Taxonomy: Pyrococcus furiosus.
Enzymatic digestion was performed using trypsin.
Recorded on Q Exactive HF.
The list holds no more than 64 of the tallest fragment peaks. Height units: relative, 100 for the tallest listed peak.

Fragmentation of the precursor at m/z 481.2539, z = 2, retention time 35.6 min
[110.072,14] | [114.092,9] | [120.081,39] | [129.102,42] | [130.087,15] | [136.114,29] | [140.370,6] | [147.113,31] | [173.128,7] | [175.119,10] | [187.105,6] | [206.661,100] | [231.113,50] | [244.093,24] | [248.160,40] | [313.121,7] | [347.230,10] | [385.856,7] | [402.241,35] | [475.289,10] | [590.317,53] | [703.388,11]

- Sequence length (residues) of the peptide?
  8 residues in total.

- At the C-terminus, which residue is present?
  Lysine [K].

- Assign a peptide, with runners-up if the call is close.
  [Gln->pyro-Glu]-QFLDQVTK - 99%

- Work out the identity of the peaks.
  120.08 = imm F, 129.10 = y_1-H2O, 130.09 = y_1-NH3, 147.11 = y_1, 231.11 = a_2, 244.09 = internal-DQ, 248.16 = y_2, 347.23 = y_3, 475.29 = y_4, 590.32 = y_5

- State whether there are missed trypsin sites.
  The peptide contains none.